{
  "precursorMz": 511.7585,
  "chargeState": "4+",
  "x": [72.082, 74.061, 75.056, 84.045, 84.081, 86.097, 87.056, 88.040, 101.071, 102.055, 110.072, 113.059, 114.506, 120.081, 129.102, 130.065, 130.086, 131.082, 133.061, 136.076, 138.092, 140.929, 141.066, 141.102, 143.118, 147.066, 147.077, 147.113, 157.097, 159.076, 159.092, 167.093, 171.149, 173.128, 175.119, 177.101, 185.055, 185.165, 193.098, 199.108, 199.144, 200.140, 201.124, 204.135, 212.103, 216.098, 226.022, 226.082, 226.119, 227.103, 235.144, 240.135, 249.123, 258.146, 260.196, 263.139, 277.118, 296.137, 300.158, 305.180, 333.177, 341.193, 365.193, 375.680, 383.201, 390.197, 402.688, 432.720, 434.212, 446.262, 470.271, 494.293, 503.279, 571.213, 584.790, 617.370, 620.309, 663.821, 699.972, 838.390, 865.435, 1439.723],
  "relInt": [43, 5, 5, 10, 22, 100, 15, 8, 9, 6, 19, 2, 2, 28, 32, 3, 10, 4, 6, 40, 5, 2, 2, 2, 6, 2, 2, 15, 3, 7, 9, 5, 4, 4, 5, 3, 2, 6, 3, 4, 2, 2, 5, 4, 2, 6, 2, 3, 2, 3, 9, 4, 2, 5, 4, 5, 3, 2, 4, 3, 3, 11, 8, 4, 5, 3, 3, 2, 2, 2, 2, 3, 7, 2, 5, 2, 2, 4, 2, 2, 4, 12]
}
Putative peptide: NEYVVLSAHYDHIGIE(cam)K - 65%; alternatively NEYVVLSAHYDH(cam)IGIEK - 5%; alternatively NEYVVLSAH(cam)YDHIGIEK - 5%; alternatively NEYVVLSAHYD(cam)HIGIEK - 5%
Precursor neutral mass: 2043.005 Da
Identified fragments under the best match:
V immonium 72.082
y(1)^2 74.061
E-18 immonium 84.045
K-17 immonium 84.081
L/I immonium 86.097
a(1) 87.056
D immonium 88.040
E immonium 102.055
H immonium 110.072
y(1)-18 129.102
y(1)-17 130.086
int(SA-28) 131.082
Y immonium 136.076
int(SA-18) 141.066
y(1) 147.113
int(SA) 159.076
y(2)^2 167.093
int(VV-28) 171.149
int(LS-28) 173.128
int(VV) 199.144
int(LS) 201.124
a(2) 216.098
b(2)-18 226.082
int(YV-28) 235.144
int(YV) 263.139
int(SAH) 296.137
int(IE(cam)) 300.158
y(2) 333.177
y(9)^3 390.197
y(3) 446.262
y(4) 503.279
y(9)^2 584.790
y(10)^2 620.309
y(11)^2 663.821
y(12) 1439.723

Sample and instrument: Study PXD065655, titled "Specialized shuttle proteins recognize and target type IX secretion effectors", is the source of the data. Biological source: Flavobacterium johnsoniae. Sample details: strain: CJ1827 (streptomycin-resistant derivative of ATCC 17061); material: cell lysate; medium: Casitone Yeast Extract (CYE); extract: anti-GFP co-immunoprecipitation after DSSO cross-linking. Proteins were subjected to digestion with trypsin. These spectra were measured on Q Exactive Plus. Charge deconvolution was applied to those fragments whose charge was readable.